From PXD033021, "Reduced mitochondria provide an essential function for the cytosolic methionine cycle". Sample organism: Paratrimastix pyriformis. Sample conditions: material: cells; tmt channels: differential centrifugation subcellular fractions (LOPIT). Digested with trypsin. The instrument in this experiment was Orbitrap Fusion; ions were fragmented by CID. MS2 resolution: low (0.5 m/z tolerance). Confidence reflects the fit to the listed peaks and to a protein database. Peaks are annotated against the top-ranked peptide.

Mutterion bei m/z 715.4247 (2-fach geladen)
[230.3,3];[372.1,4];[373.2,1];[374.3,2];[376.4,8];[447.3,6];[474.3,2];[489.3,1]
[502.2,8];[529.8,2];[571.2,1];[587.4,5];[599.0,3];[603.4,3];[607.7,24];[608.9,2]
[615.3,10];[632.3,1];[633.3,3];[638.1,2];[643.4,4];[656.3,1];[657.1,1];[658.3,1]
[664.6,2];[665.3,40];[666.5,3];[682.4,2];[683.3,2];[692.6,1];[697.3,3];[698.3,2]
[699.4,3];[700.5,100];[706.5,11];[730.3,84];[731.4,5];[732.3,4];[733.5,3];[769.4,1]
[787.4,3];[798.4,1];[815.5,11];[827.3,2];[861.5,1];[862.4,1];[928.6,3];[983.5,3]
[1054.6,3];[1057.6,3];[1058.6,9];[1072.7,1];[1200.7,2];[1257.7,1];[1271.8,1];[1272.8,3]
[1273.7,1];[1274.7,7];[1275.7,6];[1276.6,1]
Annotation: 376.4 (y1 +K(tmt)); 447.3 (y2 +A); 643.4 (y4 +PV); 700.5 (y5 +G); 815.5 (y6 +N(deam)); 928.6 (y7 +I); 502.2 (b3 +(tmt)-GSQ); 615.3 (b4 +I); 730.3 (b5 +N(deam)); 787.4 (b6 +G); 983.5 (b8 +PV); 1054.6 (b9 +A); 587.4 (a4); 706.5 (prec-H2O++); 731.4 (b5 isotope)
Best candidate: (tmt)-GSQIN(deam)GPVAK(tmt), almost certain
Molecular formula: C57[13C]8H110N14[15N]2O19; Calculated mass: 1428.8342 Da; Share of listed intensity explained: 62%; Bond coverage: 6 of 9; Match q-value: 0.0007; Organism: Paratrimastix pyriformis; Residues whose order the peaks leave open: G1-Q3, P7-V8